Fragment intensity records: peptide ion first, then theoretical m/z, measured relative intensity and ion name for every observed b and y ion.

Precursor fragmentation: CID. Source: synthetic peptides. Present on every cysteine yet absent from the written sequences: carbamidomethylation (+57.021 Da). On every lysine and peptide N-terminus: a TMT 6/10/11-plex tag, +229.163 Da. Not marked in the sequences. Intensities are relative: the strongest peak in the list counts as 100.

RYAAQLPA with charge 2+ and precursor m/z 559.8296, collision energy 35
* (187.108 28) "y2"
* (300.192 7) "y3"
* (346.208 1) "b4++"
* (386.271 2) "b1"
* (410.237 59) "b5++"
* (428.250 2) "y4"
* (466.779 100) "b6++"
* (515.306 29) "b7++"
* (549.335 2) "b2"
* (620.372 2) "b3"
* (691.409 3) "b4"
* (819.467 22) "b5"
* (932.552 71) "b6"

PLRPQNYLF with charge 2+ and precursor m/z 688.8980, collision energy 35
* (279.170 3) "y2"
* (411.263 3) "b5++"
* (440.307 5) "b2"
* (468.285 11) "b6++"
* (469.248 11) "y7++"
* (525.790 1) "y8++"
* (549.817 100) "b7++"
* (556.277 3) "y4"
* (596.408 12) "b3"
* (606.359 83) "b8++"
* (781.388 6) "y6"
* (821.519 3) "b5"
* (935.562 5) "b6"
* (937.489 5) "y7"
* (1050.573 2) "y8"
* (1098.626 9) "b7"
* (1211.710 2) "b8"

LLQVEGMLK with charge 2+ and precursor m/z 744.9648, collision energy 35
* (343.254 57) "b1"
* (376.276 100) "y1"
* (403.736 2) "y5++"
* (456.338 47) "b2"
* (489.360 55) "y2"
* (517.299 5) "y7++"
* (573.841 7) "y8++"
* (584.397 92) "b3"
* (620.400 16) "y3"
* (677.422 96) "y4"
* (683.465 51) "b4"
* (806.464 76) "y5"
* (812.508 69) "b5"
* (869.529 19) "b6"
* (905.533 70) "y6"
* (1000.570 42) "b7"
* (1033.591 45) "y7"
* (1113.654 39) "b8"
* (1146.675 70) "y8"

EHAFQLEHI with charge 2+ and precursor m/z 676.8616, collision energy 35
* (269.161 14) "y2"
* (359.213 5) "b1"
* (398.203 5) "y3"
* (421.722 8) "b5++"
* (429.229 1) "y7++"
* (478.264 7) "b6++"
* (496.272 4) "b2"
* (497.759 2) "y8++"
* (511.287 7) "y4"
* (542.785 24) "b7++"
* (567.309 28) "b3"
* (611.314 100) "b8++"
* (639.346 5) "y5"
* (714.377 6) "b4"
* (786.414 2) "y6"
* (842.436 11) "b5"
* (857.452 3) "y7"
* (955.520 16) "b6"
* (994.510 4) "y8"
* (1084.562 53) "b7"

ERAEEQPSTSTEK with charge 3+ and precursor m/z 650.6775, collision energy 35
* (258.161 2) "b2++"
* (293.679 2) "b3++"
* (358.200 10) "b4++"
* (359.213 3) "b1"
* (376.276 20) "y1"
* (422.722 34) "b5++"
* (441.243 2) "y6++"
* (486.751 42) "b6++"
* (489.769 16) "y7++"
* (505.318 14) "y2"
* (515.314 5) "b2"
* (535.277 13) "b7++"
* (553.798 18) "y8++"
* (578.793 27) "b8++"
* (586.351 12) "b3"
* (606.366 35) "y3"
* (618.319 100) "y9++"
* (629.317 87) "b9++"
* (672.833 12) "b10++"
* (693.398 23) "y4"
* (715.394 2) "b4"
* (723.357 7) "b11++"
* (787.878 9) "b12++"
* (794.446 16) "y5"
* (796.410 7) "y12++"
* (844.436 8) "b5"
* (881.478 11) "y6"
* (972.495 18) "b6"
* (978.531 13) "y7"
* (1106.589 5) "y8"
* (1156.580 1) "b8"
* (1235.632 1) "y9"
* (1257.627 2) "b9"

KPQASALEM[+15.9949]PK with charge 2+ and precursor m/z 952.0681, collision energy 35
* (376.276 10) "y1"
* (473.328 45) "y2"
* (521.326 2) "b6++"
* (577.869 2) "b7++"
* (587.428 100) "b1"
* (620.364 10) "y3"
* (642.390 6) "b8++"
* (684.481 2) "b2"
* (715.908 3) "b9++"
* (749.406 4) "y4"
* (812.539 6) "b3"
* (862.491 4) "y5"
* (883.577 8) "b4"
* (933.528 3) "y6"
* (970.609 5) "b5"
* (1020.560 5) "y7"
* (1041.646 9) "b6"
* (1091.597 3) "y8"
* (1154.730 13) "b7"
* (1283.772 47) "b8"
* (1316.708 58) "y10"
* (1430.808 17) "b9"

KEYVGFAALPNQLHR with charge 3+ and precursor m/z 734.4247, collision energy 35
* (294.218 2) "b1++"
* (312.178 2) "y2"
* (358.739 10) "b2++"
* (382.712 6) "y6++"
* (425.262 2) "y3"
* (439.254 4) "y7++"
* (440.271 10) "b3++"
* (474.772 1) "y8++"
* (489.805 16) "b4++"
* (510.291 1) "y9++"
* (518.316 18) "b5++"
* (553.320 3) "y4"
* (583.825 1) "y10++"
* (587.428 3) "b1"
* (591.850 33) "b6++"
* (612.336 3) "y11++"
* (627.368 59) "b7++"
* (661.870 4) "y12++"
* (662.887 100) "b8++"
* (667.363 8) "y5"
* (716.471 12) "b2"
* (719.429 49) "b9++"
* (764.416 61) "y6"
* (767.955 2) "b10++"
* (807.923 2) "y14++"
* (824.977 2) "b11++"
* (877.500 13) "y7"
* (879.534 4) "b3"
* (889.006 6) "b12++"
* (945.548 2) "b13++"
* (948.537 15) "y8"
* (978.602 4) "b4"
* (1014.078 9) "b14++"
* (1019.574 8) "y9"
* (1035.624 3) "b5"
* (1166.643 3) "y10"
* (1182.692 3) "b6"
* (1223.664 7) "y11"
* (1253.729 2) "b7"
* (1322.733 2) "y12"
* (1324.767 4) "b8"
* (1437.851 6) "b9"
* (1485.796 1) "y13"

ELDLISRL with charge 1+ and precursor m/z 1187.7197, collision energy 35
* (359.213 4) "b1"
* (375.235 1) "y3"
* (472.297 1) "b2"
* (488.319 17) "y4"
* (587.324 30) "b3"
* (601.403 100) "y5"
* (700.408 25) "b4"
* (716.430 13) "y6"
* (813.492 25) "b5"
* (829.514 62) "y7"
* (900.524 11) "b6"
* (1056.625 75) "b7"

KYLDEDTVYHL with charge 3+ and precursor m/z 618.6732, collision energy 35
* (269.161 7) "y2"
* (432.224 5) "y3"
* (489.805 12) "b4++"
* (496.222 1) "y8++"
* (552.764 2) "y9++"
* (554.326 4) "b5++"
* (587.428 1) "b1"
* (611.840 11) "b6++"
* (632.340 3) "y5"
* (662.363 22) "b7++"
* (711.898 65) "b8++"
* (793.429 100) "b9++"
* (861.959 2) "b10++"
* (876.410 2) "y7"

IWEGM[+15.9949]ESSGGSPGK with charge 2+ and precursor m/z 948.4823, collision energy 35
* (343.254 29) "b1"
* (376.276 25) "y1"
* (433.297 7) "y2"
* (529.334 27) "b2"
* (530.350 100) "y3"
* (617.382 20) "y4"
* (619.798 1) "y11++"
* (658.376 64) "b3"
* (674.403 16) "y5"
* (715.398 13) "b4"
* (731.425 29) "y6"
* (777.359 11) "y13++"
* (818.457 31) "y7"
* (862.433 9) "b5"
* (905.489 48) "y8"
* (991.476 19) "b6"
* (1034.532 11) "y9"
* (1078.508 14) "b7"
* (1165.540 11) "b8"
* (1181.567 5) "y10"
* (1222.561 6) "b9"
* (1238.588 44) "y11"
* (1279.583 15) "b10"
* (1366.615 48) "b11"
* (1367.631 33) "y12"
* (1463.667 3) "b12"
* (1520.689 11) "b13"
* (1553.710 37) "y13"

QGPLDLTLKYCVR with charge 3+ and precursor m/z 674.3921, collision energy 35
* (358.229 6) "b1"
* (415.250 4) "b2"
* (434.218 1) "y3"
* (477.773 3) "y5++"
* (534.315 3) "y6++"
* (584.839 3) "y7++"
* (597.281 7) "y4"
* (625.387 4) "b4"
* (641.381 100) "y8++"
* (698.895 3) "y9++"
* (712.948 13) "b9++"
* (740.414 40) "b5"
* (794.479 5) "b10++"
* (803.963 8) "y11++"
* (832.474 24) "y12++"
* (853.498 3) "b6"
* (874.495 8) "b11++"
* (924.029 13) "b12++"
* (954.539 4) "y5"
* (1067.623 2) "y6"
* (1281.755 1) "y8"

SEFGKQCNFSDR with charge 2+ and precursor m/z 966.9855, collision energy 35
* (317.202 2) "b1"
* (377.178 3) "y3"
* (446.245 11) "b2"
* (524.246 2) "y4"
* (568.329 1) "b6++"
* (593.313 5) "b3"
* (638.289 5) "y5"
* (642.322 1) "y8++"
* (648.345 3) "b7++"
* (650.335 6) "b4"
* (670.833 6) "y9++"
* (705.366 4) "b8++"
* (744.367 27) "y10++"
* (778.900 8) "b9++"
* (798.320 8) "y6"
* (808.888 8) "y11++"
* (822.416 6) "b10++"
* (879.930 85) "b11++"
* (926.378 18) "y7"
* (1007.593 10) "b5"
* (1135.651 8) "b6"
* (1283.636 2) "y8"
* (1295.682 8) "b7"
* (1340.658 10) "y9"
* (1409.725 7) "b8"
* (1487.726 18) "y10"
* (1556.793 10) "b9"
* (1616.769 6) "y11"
* (1643.825 4) "b10"
* (1758.852 100) "b11"

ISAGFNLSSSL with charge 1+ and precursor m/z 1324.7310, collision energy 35
* (430.286 12) "b2"
* (501.323 16) "b3"
* (558.345 19) "b4"
* (705.413 35) "b5"
* (819.456 92) "b6"
* (895.452 3) "y9"
* (932.540 100) "b7"
* (982.484 10) "y10"
* (1019.572 80) "b8"
* (1106.604 45) "b9"
* (1193.636 63) "b10"